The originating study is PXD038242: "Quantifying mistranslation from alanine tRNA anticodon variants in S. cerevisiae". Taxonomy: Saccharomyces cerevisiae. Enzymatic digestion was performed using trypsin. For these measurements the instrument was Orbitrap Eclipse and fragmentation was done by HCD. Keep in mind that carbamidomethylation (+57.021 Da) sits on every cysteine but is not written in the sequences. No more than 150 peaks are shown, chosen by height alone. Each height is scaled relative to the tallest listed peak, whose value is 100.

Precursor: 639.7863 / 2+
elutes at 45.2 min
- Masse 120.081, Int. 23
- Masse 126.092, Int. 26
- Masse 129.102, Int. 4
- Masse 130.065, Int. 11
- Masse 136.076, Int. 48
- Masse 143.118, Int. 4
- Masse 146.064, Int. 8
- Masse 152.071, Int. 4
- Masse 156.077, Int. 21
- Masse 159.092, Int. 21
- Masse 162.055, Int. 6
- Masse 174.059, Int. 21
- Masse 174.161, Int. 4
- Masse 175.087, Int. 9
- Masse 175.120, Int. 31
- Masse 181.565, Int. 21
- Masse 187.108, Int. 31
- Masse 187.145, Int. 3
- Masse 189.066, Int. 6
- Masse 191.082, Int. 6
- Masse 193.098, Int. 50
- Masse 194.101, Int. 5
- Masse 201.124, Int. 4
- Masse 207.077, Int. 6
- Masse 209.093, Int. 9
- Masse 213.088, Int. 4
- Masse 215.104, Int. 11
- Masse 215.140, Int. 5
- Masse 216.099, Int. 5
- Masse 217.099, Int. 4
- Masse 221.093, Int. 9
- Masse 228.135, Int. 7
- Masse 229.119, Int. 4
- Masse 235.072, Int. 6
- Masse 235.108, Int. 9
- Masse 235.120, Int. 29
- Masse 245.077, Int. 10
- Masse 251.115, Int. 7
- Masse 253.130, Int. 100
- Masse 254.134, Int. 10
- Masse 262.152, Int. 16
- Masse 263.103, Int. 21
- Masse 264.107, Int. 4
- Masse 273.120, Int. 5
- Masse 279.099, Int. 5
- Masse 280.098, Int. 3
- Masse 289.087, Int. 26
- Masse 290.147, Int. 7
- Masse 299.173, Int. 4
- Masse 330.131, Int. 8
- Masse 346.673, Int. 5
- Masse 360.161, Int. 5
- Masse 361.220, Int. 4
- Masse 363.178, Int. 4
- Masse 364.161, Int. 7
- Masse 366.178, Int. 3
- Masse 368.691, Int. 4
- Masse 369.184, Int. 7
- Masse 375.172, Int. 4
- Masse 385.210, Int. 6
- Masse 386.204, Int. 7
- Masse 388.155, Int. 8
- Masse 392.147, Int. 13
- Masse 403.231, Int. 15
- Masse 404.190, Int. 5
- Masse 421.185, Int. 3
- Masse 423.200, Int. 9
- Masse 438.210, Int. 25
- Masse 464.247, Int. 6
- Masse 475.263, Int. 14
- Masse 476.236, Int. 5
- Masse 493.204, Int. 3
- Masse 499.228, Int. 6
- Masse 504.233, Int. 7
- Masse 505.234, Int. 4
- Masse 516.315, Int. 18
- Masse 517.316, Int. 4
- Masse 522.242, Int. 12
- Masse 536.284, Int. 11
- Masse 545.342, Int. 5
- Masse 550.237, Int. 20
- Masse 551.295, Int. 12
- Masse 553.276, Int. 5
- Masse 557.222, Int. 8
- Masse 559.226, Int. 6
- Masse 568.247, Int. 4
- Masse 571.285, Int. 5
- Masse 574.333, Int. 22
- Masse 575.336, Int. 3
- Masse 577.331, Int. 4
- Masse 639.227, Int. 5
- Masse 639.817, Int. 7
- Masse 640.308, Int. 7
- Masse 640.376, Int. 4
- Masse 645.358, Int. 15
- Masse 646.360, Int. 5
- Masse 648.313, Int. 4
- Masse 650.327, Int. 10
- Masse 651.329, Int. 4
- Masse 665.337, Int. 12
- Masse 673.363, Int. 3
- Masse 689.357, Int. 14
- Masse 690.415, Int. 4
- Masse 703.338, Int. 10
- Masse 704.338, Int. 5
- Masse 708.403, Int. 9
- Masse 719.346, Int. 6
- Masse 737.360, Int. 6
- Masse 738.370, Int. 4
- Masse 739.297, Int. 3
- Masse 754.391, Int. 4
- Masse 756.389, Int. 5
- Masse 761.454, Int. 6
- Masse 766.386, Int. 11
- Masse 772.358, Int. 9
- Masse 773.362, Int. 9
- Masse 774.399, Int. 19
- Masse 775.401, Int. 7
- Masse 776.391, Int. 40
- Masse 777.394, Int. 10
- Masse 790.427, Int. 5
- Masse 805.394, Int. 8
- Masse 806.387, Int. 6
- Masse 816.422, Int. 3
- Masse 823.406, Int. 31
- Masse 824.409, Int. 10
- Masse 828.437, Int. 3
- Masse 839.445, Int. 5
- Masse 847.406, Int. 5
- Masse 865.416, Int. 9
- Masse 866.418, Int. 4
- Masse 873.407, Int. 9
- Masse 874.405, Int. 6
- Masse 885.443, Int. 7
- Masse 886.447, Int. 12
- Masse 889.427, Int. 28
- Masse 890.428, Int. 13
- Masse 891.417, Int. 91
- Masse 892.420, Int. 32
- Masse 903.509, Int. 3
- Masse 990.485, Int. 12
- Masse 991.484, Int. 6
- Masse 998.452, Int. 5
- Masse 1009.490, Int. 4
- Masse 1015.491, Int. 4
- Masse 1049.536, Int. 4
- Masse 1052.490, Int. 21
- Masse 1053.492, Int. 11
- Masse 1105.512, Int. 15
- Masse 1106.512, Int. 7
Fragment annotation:
- y1 +R, 175.120
- y2 +S, 262.152
- y3 +V, 361.220
- y4 +N, 475.263
- y5 +V, 574.333
- y6 +D, 689.357
- y7 +S, 776.391
- y8 +D, 891.417
- y9 +V, 990.485
- y10 +D, 1105.512
- b1 +[Acetyl]-M, 174.059
- b2 +D, 289.087
- b3 +V, 388.155
- y8-H2O, 873.407
- a1, 146.064
- a3, 360.161
- int. DVD, 330.131
- y5+i, 575.336
- y7+i, 777.394
- y8-H2O+i, 874.405
- y8+i, 892.420
- y9+i, 991.484
- y10+i, 1106.512
First choice: [Acetyl]-MDVDSDVNVSR
Est. probability: 99%
Modifications: acetylation on the N-terminus | Elemental formula: C50H83N15O22S | Cleavages seen: 10 of 10 | Taxon: Saccharomyces cerevisiae | Observed mass: 1277.558 Da | Residues whose order the peaks leave open: none